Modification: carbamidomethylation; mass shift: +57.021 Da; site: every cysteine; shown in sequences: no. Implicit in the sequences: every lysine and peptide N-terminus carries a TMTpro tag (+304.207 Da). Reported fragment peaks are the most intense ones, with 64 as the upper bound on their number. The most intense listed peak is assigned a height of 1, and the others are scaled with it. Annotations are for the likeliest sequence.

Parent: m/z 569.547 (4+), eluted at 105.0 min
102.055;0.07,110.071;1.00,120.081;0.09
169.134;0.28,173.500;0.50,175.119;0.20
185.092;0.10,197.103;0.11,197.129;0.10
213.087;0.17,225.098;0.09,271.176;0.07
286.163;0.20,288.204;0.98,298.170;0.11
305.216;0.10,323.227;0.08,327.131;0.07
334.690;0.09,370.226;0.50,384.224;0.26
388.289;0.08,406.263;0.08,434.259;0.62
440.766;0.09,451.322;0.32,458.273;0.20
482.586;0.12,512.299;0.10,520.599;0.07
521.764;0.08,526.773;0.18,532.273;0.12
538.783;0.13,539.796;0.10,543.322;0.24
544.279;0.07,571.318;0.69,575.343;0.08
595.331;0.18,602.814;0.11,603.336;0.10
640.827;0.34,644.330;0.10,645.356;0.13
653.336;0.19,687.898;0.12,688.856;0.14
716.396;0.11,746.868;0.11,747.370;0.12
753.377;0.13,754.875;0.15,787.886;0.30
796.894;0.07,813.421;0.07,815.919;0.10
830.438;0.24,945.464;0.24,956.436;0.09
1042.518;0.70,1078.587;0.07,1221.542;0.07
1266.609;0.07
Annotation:
y1: 175.119
y2: 288.204
y4: 532.273
y5: 645.356
y6: 716.396
y7: 830.438
y8: 945.464
y9: 1042.518
y9 2+: 521.764
y11: 1266.609
y13 2+: 754.875
b1: 434.259
b2: 571.318
b2 2+: 286.163
b3 2+: 334.690
b4 2+: 384.224
b5 2+: 440.766
b10 3+: 482.586
b11 3+: 520.599
b12 2+: 815.919
b12 3+: 544.279
y2-NH3: 271.176
y7-NH3: 813.421
b7-H2O: 1078.587
b7-H2O 2+: 539.796
a1: 406.263
a2: 543.322
int PV-CO: 169.134
int PD-CO: 185.092
int SH-CO: 197.103
int PV: 197.129
int PD: 213.087
int SH: 225.098
int PDN: 327.131
imm(E): 102.055
imm(H): 110.071
tag ion: 305.216
Hits:
  EHPVIESHPDNALEDLR (very strong)
Modifications: only the fixed ones
Molecular formula: C92[13C]7H156N26[15N]2O33
Theoretical neutral mass: 2274.1565 Da
Matched intensity: 64%
Bonds covered: 14 of 16
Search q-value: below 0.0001
Species: Mus musculus
Stretches of unproven order: S7-H8, E14-D15

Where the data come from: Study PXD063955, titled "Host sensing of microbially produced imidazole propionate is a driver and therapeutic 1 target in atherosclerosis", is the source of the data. The sample was taken from Mus musculus. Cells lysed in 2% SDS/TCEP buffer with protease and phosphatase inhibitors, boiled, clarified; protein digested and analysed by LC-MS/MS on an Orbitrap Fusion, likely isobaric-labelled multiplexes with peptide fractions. The proteins underwent trypsin digestion. Spectra were recorded on Orbitrap Fusion using HCD fragmentation.